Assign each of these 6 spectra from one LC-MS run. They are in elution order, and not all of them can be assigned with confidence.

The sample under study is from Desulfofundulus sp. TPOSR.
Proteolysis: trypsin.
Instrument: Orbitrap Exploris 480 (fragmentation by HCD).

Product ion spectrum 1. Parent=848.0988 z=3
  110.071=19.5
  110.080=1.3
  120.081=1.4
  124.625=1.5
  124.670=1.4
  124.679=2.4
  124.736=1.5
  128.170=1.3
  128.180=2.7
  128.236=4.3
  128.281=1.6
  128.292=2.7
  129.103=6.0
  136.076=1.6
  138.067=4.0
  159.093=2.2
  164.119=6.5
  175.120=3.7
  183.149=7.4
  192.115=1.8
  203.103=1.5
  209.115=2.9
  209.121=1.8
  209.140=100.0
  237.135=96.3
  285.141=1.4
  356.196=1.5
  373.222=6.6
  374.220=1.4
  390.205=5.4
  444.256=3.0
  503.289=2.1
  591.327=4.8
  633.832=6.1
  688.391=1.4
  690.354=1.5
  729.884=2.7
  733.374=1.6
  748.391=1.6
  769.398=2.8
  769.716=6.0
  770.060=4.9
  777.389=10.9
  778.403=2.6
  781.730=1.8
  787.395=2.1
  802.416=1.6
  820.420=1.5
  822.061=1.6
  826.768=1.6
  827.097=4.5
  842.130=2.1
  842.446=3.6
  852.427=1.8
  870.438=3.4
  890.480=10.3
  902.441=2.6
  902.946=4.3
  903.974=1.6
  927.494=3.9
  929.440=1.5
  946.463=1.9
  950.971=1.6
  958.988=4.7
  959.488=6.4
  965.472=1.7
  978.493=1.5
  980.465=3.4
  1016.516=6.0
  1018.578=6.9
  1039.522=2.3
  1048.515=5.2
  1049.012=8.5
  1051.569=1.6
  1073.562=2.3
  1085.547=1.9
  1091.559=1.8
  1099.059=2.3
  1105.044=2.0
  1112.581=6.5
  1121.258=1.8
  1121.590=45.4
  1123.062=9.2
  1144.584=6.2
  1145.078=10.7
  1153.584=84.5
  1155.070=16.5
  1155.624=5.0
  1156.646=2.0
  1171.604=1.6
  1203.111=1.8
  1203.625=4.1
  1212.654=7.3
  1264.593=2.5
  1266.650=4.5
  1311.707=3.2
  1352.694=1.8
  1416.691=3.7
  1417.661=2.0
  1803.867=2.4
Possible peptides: no reliable match

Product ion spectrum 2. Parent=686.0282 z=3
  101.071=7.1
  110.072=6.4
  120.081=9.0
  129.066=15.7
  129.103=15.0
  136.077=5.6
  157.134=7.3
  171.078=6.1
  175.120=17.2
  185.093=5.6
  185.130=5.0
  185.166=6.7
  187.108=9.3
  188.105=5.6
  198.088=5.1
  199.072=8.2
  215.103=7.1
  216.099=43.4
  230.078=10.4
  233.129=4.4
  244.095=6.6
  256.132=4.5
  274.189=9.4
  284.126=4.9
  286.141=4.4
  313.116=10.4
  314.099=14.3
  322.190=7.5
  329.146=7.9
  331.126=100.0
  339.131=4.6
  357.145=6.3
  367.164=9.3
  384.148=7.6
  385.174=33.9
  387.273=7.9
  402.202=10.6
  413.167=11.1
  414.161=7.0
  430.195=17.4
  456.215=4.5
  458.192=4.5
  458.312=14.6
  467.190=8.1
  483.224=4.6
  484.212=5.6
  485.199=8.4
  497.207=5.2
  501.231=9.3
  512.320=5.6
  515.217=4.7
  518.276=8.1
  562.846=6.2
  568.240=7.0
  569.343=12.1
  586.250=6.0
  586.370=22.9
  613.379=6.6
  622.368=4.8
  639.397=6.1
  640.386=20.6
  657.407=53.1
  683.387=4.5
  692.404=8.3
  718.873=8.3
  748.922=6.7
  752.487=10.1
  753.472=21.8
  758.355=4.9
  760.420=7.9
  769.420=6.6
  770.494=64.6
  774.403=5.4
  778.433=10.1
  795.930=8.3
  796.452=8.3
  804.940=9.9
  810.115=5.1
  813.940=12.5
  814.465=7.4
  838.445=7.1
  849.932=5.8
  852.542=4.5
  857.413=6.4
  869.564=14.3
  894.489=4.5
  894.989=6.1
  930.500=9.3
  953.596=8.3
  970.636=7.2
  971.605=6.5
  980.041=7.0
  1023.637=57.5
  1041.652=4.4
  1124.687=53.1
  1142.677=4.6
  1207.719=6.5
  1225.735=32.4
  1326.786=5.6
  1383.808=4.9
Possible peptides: not identified

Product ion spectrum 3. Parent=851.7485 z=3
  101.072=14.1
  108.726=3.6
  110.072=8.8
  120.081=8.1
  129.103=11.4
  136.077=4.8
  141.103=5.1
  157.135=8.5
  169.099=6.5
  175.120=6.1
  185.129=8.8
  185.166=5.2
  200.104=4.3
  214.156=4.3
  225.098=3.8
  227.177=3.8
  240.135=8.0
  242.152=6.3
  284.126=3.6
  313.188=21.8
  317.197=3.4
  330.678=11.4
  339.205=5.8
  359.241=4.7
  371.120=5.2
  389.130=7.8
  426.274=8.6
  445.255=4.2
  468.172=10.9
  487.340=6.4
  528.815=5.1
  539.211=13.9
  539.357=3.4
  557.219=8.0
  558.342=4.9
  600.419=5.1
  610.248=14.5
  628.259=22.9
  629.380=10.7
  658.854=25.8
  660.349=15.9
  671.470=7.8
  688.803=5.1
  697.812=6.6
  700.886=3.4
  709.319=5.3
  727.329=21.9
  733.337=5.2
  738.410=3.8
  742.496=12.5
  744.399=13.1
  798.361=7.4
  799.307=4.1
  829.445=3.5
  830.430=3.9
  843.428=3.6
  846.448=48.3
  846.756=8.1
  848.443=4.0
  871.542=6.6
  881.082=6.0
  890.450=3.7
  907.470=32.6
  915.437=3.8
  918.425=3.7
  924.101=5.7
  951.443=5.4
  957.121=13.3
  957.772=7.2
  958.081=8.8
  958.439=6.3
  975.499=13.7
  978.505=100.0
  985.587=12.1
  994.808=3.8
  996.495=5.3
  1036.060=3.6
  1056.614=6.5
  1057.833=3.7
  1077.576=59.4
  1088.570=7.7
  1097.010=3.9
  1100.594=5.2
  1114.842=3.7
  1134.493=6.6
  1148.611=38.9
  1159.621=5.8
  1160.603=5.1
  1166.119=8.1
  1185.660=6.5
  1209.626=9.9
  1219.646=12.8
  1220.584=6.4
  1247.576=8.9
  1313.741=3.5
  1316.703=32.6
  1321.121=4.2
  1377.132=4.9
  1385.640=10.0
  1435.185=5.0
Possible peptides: {"GGTEVHFGEYGLM[+15.9949]ALEPAW[+15.9949]ITSR": 0.35, "something unlisted": 0.65}
Assignments: Imm-H at 110.072, Imm-F at 120.081, Imm-Y at 136.077, y1 at 175.120, y5-18(2+) at 330.678, y5-18 at 660.349, b13-18(2+) at 688.803, b13(2+) at 697.812, b14(2+) at 733.337, y7 at 846.448, y8 at 975.499, y9 at 1088.570, b11 at 1134.493, y10 at 1159.621, b12 at 1247.576

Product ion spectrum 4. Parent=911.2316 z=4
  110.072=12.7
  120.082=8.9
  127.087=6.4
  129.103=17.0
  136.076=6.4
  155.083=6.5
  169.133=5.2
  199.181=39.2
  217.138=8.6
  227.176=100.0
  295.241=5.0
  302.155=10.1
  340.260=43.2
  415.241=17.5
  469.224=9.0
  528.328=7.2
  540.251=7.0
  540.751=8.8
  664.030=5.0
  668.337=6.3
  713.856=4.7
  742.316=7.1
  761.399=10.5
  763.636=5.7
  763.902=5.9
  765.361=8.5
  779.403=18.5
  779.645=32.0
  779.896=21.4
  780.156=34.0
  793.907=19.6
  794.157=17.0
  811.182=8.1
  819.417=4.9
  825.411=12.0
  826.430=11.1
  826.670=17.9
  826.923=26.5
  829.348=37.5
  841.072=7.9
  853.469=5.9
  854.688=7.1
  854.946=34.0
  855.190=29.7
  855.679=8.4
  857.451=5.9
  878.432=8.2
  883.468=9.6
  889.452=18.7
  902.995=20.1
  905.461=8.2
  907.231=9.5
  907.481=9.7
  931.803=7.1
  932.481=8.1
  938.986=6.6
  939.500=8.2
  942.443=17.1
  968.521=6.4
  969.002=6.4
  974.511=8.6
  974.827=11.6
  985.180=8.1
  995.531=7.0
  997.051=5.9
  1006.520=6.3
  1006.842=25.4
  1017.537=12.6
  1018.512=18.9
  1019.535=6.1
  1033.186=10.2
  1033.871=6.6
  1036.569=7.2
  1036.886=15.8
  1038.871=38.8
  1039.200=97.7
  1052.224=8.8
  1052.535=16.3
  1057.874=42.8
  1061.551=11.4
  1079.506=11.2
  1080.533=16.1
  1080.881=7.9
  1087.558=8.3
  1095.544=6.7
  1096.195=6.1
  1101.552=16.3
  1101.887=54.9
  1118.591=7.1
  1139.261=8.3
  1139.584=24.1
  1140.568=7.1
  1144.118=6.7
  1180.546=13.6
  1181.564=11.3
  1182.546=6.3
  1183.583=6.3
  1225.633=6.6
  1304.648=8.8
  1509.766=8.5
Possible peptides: unassigned

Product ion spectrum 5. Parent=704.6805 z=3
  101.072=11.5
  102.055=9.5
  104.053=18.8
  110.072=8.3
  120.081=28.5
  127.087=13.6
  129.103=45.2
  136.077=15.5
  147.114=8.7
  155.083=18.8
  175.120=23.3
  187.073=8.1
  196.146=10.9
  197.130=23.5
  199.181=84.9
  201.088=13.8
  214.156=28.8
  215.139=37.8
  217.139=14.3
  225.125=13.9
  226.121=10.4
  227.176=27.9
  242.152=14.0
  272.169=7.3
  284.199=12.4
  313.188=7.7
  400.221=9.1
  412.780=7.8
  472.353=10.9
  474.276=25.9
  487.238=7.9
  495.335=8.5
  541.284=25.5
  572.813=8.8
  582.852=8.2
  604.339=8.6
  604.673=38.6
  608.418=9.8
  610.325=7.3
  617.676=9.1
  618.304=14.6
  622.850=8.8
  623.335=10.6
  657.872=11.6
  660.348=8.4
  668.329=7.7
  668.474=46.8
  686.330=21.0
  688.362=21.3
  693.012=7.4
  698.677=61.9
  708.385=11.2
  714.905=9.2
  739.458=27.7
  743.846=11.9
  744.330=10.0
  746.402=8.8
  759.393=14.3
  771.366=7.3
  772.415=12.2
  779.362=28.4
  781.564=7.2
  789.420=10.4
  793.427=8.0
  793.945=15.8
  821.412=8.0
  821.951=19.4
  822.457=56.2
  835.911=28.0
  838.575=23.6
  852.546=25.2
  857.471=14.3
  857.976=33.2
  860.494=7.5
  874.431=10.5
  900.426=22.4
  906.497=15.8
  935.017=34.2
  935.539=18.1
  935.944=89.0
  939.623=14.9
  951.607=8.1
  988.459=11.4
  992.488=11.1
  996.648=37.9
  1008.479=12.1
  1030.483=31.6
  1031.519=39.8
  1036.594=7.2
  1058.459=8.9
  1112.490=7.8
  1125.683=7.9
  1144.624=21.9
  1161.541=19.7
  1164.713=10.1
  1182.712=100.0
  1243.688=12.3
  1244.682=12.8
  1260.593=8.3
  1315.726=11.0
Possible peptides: {"QLAELADVYVNDAFGTAHR, carrying a sodium ion in place of a proton (+21.982 Da) at an undetermined site": 0.90}
Assignments: a1 at 101.072, Imm-E at 102.055, Imm-H at 110.072, Imm-F at 120.081, Imm-Y at 136.077, y1 at 175.120, a2 at 214.156, b2-17 at 225.125, b2 at 242.152, b3 at 313.188, y5 at 541.284, y6 at 688.362, prec-18(3+) at 698.677, y13(2+) at 743.846, y7 at 759.393, y14(2+) at 779.362, y15(2+) at 835.911, y8 at 874.431, y16(2+) at 900.426, y17(2+) at 935.944, y9 at 988.459, y18(2+) at 992.488, b9-17 at 1008.479

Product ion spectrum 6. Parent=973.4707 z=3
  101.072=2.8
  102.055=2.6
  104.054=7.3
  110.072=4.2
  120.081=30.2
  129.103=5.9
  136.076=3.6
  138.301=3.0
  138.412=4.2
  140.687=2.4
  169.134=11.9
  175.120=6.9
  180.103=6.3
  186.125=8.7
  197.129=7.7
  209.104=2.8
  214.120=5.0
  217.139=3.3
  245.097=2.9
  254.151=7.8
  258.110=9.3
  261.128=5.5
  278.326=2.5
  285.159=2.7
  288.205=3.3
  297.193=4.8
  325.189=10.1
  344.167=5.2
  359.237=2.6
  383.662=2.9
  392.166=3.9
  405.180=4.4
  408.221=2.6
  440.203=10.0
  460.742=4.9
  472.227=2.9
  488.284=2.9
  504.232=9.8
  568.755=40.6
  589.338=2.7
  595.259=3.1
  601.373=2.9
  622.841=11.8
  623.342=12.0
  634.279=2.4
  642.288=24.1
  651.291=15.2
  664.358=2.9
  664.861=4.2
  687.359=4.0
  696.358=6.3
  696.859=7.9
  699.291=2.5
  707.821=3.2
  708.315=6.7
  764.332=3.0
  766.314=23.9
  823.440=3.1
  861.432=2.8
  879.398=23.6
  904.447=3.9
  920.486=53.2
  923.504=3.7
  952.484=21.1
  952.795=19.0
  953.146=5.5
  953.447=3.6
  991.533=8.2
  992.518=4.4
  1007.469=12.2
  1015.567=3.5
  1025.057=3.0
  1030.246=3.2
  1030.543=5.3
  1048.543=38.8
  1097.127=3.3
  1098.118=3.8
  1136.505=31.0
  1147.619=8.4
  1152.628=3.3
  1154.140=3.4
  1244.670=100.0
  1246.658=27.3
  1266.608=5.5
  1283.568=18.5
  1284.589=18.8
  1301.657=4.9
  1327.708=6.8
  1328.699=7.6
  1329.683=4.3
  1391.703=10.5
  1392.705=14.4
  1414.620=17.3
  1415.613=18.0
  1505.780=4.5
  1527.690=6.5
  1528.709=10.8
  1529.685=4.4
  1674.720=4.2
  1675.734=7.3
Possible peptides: {"HADNNVDIQEFMIM[+15.9949]PVGAPNFAEALR as its M+3 isotope": 0.85, "HADNNVDIQEFMIM[+15.9949]PVGAPN[+0.9840]FAEALR as its M+2 isotope": 0.10}
Modified residues: oxidation on M14
Theoretical neutral mass: 2914.3742 Da
Assignments under the best match: Imm-Q at 101.072, Imm-E at 102.055, Imm-M at 104.054, Imm-H at 110.072, Imm-F at 120.081, y1 at 175.120, b2 at 209.104, PVG internal at 254.151, y2 at 288.205, PVGA internal at 325.189, M[+15.9949]PV internal at 344.167, y3 at 359.237, b7(2+) at 383.662, MIM[+15.9949] internal at 392.166, QEF internal at 405.180, b8(2+) at 440.203, y4 at 488.284, b9(2+) at 504.232, b10(2+) at 568.755, b11(2+) at 642.288, b6 at 651.291, b12-17(2+) at 699.291, b7 at 766.314, b8 at 879.398, b9 at 1007.469, b10 at 1136.505, b11 at 1283.568, b12 at 1414.620, b12 isotope at 1415.613, b13 at 1527.690, b14 at 1674.720, b14 isotope at 1675.734